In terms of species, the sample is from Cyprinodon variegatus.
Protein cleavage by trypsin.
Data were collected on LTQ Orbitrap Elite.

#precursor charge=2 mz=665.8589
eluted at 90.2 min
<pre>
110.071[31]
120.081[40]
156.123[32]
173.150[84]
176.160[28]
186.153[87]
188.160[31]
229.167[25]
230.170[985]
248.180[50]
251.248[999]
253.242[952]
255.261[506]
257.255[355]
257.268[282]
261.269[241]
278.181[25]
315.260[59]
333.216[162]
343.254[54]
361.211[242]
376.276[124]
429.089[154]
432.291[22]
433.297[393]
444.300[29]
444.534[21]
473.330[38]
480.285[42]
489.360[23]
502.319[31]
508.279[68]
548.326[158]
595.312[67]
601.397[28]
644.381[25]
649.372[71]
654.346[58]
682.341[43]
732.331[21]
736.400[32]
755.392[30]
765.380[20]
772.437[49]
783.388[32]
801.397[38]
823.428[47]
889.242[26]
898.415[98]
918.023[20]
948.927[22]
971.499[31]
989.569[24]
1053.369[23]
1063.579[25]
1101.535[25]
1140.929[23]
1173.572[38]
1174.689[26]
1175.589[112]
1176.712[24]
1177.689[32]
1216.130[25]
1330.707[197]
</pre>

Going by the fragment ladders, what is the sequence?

Precursor neutral mass is 1329.703 Da (m/z 665.8589, charge state 2+).

Beginning at water plus a proton (19.018), read the y ions from the C-terminus:
y1 376.276: +357.258 = K(+229.16)
y2 433.297: +57.021 = G
y3 548.326: +115.029 = a mass that would fit D
y4 649.372: +101.046 = T
y5 736.400: +87.028 = S
y6 823.428: +87.028 = S
Interval from the last y ion to the full peptide (MH+): 507.28 = perhaps F + M, after taking off the terminal +229.16 (order unknown)

We read the b series from the N-terminus, starting from a proton (1.007):
b1 361.211: +360.204 = M with the terminal +229.16
b2 508.279: +147.068 = F
b3 595.312: +87.033 = S
b4 682.341: +87.029 = S
b5 783.388: +101.047 = T
b6 898.415: +115.027 = a mass that would fit D
Mass difference, last b ion to MH+ minus H2O: 414.28 = perhaps G + K(+229.16) (order unknown)

These steps get as far as [+229.1629]-MFSST[115.027]GK[+229.1629], leaving the gaps open.

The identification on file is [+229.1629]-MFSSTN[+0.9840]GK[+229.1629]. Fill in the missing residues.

115.027 = N[+0.9840] (calculated 115.027)
Peptide mass: 1329.700 Da (calculated).

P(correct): 99%
Matched peaks:
- imm F, 120.08
- whole tag, 230.17
- a1, 333.22
- b1, 361.21
- y1, 376.28
- y2, 433.30
- a2, 480.29
- b2, 508.28
- y3, 548.33
- b3, 595.31
- y4, 649.37
- a4, 654.35
- b4, 682.34
- y5, 736.40
- a5, 755.39
- b5-H2O, 765.38
- b5, 783.39
- y6, 823.43
- b6, 898.42
- parent, 1330.71